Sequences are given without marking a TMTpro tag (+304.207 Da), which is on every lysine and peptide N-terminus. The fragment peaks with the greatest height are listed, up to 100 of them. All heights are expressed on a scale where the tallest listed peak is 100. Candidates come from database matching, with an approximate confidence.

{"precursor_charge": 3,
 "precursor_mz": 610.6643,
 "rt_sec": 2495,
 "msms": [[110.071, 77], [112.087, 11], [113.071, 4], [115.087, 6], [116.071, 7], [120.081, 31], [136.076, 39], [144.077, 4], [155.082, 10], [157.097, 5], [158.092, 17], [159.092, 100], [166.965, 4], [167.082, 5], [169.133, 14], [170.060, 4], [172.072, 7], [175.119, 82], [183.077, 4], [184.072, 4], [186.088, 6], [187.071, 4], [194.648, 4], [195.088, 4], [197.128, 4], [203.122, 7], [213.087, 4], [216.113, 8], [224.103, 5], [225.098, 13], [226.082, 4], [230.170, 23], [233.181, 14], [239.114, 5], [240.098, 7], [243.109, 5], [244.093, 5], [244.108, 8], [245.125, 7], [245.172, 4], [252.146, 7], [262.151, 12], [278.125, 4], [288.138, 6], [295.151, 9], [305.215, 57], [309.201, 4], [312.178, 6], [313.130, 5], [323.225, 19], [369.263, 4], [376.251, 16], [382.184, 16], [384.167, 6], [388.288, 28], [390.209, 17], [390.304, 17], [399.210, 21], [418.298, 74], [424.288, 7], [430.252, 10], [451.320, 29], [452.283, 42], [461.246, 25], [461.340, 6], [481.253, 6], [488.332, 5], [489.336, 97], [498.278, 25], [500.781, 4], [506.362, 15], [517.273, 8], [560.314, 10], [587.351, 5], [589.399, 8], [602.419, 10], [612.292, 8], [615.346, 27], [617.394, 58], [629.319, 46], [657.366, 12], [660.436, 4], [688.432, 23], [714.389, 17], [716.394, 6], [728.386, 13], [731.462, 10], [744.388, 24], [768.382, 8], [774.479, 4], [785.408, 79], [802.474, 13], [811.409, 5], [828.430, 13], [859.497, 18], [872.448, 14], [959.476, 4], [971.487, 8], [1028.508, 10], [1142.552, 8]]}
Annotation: 159.09 = immonium W, 489.34 = b2, 175.12 = y1, 785.41 = y7, 110.07 = immonium H, 418.30 = b1, 617.39 = b3, 305.22 = intact tag, 629.32 = y5, 498.28 = y4, 688.43 = b4, 399.21 = y3, 859.50 = b6, 390.30 = a1, 158.09 = y1-NH3, 382.18 = y3-NH3, 225.10 = internal-SH, 828.43 = b13++, 802.47 = b5, 728.39 = y6, 112.09 = immonium R-NH3, 1028.51 = y9, 295.15 = y2-NH3, 612.29 = y5-NH3, 768.38 = y7-NH3, 971.49 = y8, 216.11 = internal-GW-CO, 244.11 = internal-GW, 589.40 = a3, 1142.55 = y10, 172.07 = internal-NG, 186.09 = internal-AN, 461.34 = a2, 288.14 = internal-GVM, 481.25 = y4-NH3, 312.18 = y2, 243.11 = internal-ANG, 157.10 = internal-GV, 660.44 = a4, 774.48 = a5, 144.08 = internal-NG-CO
Best hit: LAQANGWGVMVSHR
Confidence in the match: 0.99
Runners-up: none found
Mods: only the fixed ones
Chemical formula: C74[13C]7H129N23[15N]2O21S
Mass error: +1.1 ppm
Bond coverage: 13 of 13
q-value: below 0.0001
Protein match: Alpha-enolase (ENO1, P06733)
Residues: 359-372
Protein's organism: Homo sapiens
Residues the ladder does not order: none

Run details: The sample derives from Homo sapiens. Sample details: strain: LNCaP; material: nuclear lysate. Protein cleavage by trypsin. Data were collected with HCD fragmentation on Orbitrap Exploris 480.